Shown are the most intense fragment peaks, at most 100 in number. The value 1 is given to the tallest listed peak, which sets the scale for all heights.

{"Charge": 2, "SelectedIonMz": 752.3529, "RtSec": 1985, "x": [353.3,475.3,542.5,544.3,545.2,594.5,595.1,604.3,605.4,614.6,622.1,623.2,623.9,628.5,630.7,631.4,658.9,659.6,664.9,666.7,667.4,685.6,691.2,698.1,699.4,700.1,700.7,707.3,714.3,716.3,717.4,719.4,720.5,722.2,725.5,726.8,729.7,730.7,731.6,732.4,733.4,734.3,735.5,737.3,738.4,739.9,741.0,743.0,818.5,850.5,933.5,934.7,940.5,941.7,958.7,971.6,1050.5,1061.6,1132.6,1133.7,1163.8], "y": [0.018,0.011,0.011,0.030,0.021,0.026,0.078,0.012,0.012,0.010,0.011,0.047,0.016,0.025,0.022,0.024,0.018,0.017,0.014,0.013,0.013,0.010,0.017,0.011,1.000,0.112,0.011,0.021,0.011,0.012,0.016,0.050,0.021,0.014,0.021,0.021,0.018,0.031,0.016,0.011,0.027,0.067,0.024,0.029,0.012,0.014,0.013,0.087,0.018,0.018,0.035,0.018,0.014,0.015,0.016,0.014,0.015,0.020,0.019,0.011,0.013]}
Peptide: ELQAQDVDEGATAR isolated at M+1 70%; or ELQ(deam)AQDVDEGATAR 5%
Assigned peaks, assuming the first: 743.0 precursor-H2O 2+, 719.4 y7, 933.5 y9, 720.5 y7 isotope, 1061.6 y10

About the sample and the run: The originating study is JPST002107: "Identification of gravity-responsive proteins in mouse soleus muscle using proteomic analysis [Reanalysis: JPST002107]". Derived from Mus musculus. Cleavage enzyme: trypsin. Spectra were recorded on LTQ Orbitrap Elite using CID fragmentation. MS2 resolution: low (0.5 m/z tolerance).